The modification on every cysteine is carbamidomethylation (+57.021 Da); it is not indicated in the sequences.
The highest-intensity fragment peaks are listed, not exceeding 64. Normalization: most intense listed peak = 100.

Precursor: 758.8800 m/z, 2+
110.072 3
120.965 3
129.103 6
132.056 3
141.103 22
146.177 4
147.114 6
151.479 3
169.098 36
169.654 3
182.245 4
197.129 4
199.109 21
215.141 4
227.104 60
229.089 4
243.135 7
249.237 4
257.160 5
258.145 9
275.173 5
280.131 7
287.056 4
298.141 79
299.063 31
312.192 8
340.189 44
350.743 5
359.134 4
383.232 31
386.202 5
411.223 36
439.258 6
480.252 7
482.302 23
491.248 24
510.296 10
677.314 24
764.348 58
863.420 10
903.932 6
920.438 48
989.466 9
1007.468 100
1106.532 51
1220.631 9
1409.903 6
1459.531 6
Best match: APEIVSGVSGESEQK 99%
PTMs: none
Formula: C63H105N17O26
Precursor mass error: +2.5 ppm
Intensity explained: 86%
Bonds covered: 11 of 14
Protein match: Nuclear valosin-containing protein-like (NVL, O15381)
Protein's organism: Homo sapiens
Precursor neutral mass: 1515.745 Da
Peaks accounted for:
y1	147.114
y2	275.173
y4	491.248
y6	677.314
y7	764.348
y8	863.420
y9	920.438
y10	1007.468
y11	1106.532
b2	169.098
b3	298.141
b4	411.223
b5	510.296
y1-H2O	129.103
y2-H2O	257.160
y2-NH3	258.145
y3-H2O	386.202
y10-H2O	989.466
b3-H2O	280.131
a2	141.103
a4	383.232
a5	482.302
internal PE-CO	199.109
internal EI-CO	215.141
internal PE	227.104
internal EI	243.135
internal PEI	340.189
internal PEIV	439.258

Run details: Sample: Homo sapiens. The peptide ions were fragmented by HCD.